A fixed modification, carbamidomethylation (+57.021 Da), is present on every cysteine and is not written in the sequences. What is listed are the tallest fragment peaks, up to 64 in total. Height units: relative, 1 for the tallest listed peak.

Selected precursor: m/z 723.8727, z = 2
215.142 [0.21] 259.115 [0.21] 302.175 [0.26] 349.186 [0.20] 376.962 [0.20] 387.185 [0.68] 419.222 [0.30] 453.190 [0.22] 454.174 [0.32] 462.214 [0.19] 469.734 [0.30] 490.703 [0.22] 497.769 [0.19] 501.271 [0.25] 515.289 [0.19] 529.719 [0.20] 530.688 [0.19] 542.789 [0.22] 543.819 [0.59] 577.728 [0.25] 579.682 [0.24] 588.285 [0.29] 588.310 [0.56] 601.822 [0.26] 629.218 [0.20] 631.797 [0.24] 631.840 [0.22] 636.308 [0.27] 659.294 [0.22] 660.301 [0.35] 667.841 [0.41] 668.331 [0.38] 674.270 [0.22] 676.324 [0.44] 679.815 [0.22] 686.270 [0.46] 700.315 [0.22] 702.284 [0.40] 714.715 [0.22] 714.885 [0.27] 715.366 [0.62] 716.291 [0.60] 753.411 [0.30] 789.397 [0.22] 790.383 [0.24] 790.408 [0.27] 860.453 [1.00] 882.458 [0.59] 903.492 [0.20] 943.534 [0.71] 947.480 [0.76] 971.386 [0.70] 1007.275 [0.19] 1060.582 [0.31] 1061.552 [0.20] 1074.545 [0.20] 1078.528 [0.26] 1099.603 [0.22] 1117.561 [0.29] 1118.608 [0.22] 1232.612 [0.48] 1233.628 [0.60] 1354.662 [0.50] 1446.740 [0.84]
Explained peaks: 419.222 y4 | 676.324 y6 | 789.397 y7 | 860.453 y8 | 947.480 y9 | 1060.582 y10 | 1232.612 y12 | 215.142 b2 | 387.185 b4 | 659.294 y6-NH3 | 753.411 b8-H2O | 882.458 b9-NH3 | 302.175 a3 | 715.366 p-NH3(2+) | 1446.740 p
Top hit: ITDGLSALQEASNK
Est. probability: 99%
Mods: none
Chemical formula: C60H103N17O24
Share of listed intensity explained: 33%
Bond coverage: 7 of 13
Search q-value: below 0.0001
Organism: Bos taurus
Measured neutral mass: 1445.731 Da

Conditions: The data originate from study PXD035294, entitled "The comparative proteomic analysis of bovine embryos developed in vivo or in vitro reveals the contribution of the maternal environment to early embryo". The biological source of the sample is Bos taurus. The study compares the proteome of bovine embryos developed in vivo (recovered from superovulated, inseminated donors) with embryos produced in vitro, to assess the maternal contribution to early development. Pools of 4 grade-1 embryos at five stages (4-6 cell, 8-12 cell, morula, compact morula, blastocyst) were analysed by label-free quantitative nanoLC-MS/MS, with 3-4 pools per origin and stage. Cleavage enzyme: trypsin. The peptides were measured on timsTOF.